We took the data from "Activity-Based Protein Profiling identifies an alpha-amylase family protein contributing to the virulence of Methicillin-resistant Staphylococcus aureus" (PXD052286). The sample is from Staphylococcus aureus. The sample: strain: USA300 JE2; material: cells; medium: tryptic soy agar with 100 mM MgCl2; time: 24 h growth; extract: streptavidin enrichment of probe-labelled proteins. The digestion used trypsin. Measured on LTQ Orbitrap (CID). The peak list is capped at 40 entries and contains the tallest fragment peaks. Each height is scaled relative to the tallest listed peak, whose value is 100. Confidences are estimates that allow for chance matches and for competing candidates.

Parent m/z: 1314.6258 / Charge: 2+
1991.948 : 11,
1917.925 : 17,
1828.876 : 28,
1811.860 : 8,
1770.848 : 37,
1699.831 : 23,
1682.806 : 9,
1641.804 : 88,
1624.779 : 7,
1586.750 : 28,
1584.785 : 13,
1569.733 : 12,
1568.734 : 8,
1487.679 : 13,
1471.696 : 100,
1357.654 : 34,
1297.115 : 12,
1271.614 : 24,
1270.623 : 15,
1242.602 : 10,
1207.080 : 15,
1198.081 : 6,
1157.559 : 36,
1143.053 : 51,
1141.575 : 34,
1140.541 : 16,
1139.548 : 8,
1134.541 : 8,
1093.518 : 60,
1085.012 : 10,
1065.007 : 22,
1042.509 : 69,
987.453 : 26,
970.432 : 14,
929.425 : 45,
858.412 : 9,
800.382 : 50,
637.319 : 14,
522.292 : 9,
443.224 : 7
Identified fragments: b_5 443.224, y_4 522.292, y_5 637.319, y_6 800.382, b_9 858.412, y_7 929.425, b_10-NH3 970.432, b_10 987.453, y_8 1042.509, y_18++ 1065.007, y_19-NH3++ 1085.012, y_19++ 1093.518, y_20-NH3++ 1134.541, b_12-H2O 1139.548, b_12-NH3 1140.541, y_9 1141.575, y_20++ 1143.053, b_12 1157.559, y_21-H2O++ 1198.081, y_21++ 1207.080, y_22++ 1242.602, y_10 1270.623, b_13 1271.614, y_11 1357.654, y_12 1471.696, b_15 1487.679, b_16-H2O 1568.734, b_16-NH3 1569.733, y_13 1584.785, b_16 1586.750, y_14-NH3 1624.779, y_14 1641.804, b_17-NH3 1682.806, b_17 1699.831, y_15 1770.848, b_18-NH3 1811.860, b_18 1828.876, y_16 1917.925, b_19 1991.948
Sequences that fit: {"SGAQVGPNFEGINSEVLEYDEVFK": "99%"}
Formula: C117H174N28O41
Mass error: -0.8 ppm
Neutral mass: 2627.237 Da